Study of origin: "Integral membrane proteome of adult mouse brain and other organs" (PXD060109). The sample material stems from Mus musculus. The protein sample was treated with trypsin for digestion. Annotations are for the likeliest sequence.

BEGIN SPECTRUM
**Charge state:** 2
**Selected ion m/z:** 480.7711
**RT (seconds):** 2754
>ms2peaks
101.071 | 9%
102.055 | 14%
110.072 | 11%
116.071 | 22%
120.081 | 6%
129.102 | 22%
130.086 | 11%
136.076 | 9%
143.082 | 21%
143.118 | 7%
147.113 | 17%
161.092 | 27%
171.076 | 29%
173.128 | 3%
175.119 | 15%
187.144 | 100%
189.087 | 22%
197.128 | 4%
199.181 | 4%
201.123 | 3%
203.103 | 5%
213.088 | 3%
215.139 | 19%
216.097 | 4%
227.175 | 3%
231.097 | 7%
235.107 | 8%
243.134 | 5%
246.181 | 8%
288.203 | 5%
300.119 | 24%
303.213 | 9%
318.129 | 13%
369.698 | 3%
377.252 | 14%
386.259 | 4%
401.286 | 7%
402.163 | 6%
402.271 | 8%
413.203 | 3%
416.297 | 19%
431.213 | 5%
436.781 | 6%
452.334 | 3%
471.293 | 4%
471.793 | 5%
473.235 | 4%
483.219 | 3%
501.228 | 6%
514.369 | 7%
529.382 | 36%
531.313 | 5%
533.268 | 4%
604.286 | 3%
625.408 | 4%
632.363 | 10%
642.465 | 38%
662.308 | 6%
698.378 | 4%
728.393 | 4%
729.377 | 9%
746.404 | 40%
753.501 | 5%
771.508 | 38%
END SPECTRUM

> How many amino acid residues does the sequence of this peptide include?
Peptide length = 9 residues.

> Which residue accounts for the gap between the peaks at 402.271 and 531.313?
Peak-to-peak difference 129.042; matches glutamate (E), residue mass 129.043.

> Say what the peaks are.
y1 +K 147.113
y2 +V 246.181
y4 +GV 402.271
y5 +E 531.313
y6 +T 632.363
y7 +N 746.404
b2 +TL 215.139
y1-H2O 129.102
y1-NH3 130.086
y7-H2O 728.393
y7-NH3 729.377
b2-H2O 197.128
b4-NH3 413.203
a2 187.144
int NTEG 402.163
immonium E 102.055

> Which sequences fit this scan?
TLNTEGVVK (almost certain)